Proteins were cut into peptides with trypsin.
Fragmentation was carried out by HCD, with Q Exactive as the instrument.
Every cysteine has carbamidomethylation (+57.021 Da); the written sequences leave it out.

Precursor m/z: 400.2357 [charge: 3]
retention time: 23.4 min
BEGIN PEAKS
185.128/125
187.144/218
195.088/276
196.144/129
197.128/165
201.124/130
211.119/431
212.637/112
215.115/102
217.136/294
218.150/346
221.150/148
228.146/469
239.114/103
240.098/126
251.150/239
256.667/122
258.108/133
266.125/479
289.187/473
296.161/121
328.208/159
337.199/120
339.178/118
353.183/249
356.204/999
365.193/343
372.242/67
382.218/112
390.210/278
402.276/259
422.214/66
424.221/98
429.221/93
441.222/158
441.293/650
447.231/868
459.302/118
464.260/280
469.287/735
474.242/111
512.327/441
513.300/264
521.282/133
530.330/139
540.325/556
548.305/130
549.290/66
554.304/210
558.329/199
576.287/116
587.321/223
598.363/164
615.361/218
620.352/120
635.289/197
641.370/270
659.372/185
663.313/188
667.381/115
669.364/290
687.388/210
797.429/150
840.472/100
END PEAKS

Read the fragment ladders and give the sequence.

The precursor m/z of 400.2357 at charge 3+ translates to a neutral mass of 1197.685 Da.

y-ion ladder, read starting at the C-terminus, from H2O plus a proton (19.018):
y2 218.150: +199.132 = perhaps A + K (order unknown)
y3 289.187: +71.037 = A
y4 402.276: +113.089 = L/I
y5 530.330: +128.054 = Q
y6 659.372: +129.042 = E
From the last y ion up to MH+: 539.32 = a gap, left open

We read the b series from the N-terminus, starting from a proton (1.007):
b2 228.146: +227.139 = perhaps A + R, or L/I + N, or Q + V (order unknown)
b3 356.204: +128.058 = Q
b4 469.287: +113.083 = L/I
b5 540.325: +71.038 = A
b6 669.364: +129.039 = E
b7 797.429: +128.065 = Q

Partial sequence: {227.139}QLAEQLA{199.132}. L = Leu or Ile.

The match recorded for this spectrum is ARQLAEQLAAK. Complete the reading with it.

- AR: calculated 227.138, observed 227.139
- AK: calculated 199.132, observed 199.132
Whole peptide: calculated 1197.683 Da, measured 1197.685.

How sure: near certain, 99%
Peaks accounted for: internal-LA (185.128), y2-NH3+ (201.124), b2-NH3+ (211.119), y2+ (218.150), b2+ (228.146), internal-EQ-H2O (240.098), internal-EQ (258.108), y3+ (289.187), a3+ (328.208), b3-NH3+ (339.178), b3+ (356.204), b7-H2O++ (390.210), y4+ (402.276), a4+ (441.293), b4+ (469.287), a5+ (512.327), y5-NH3+ (513.300), y5+ (530.330), b5+ (540.325), a6+ (641.370), y6+ (659.372), b6+ (669.364), b7+ (797.429)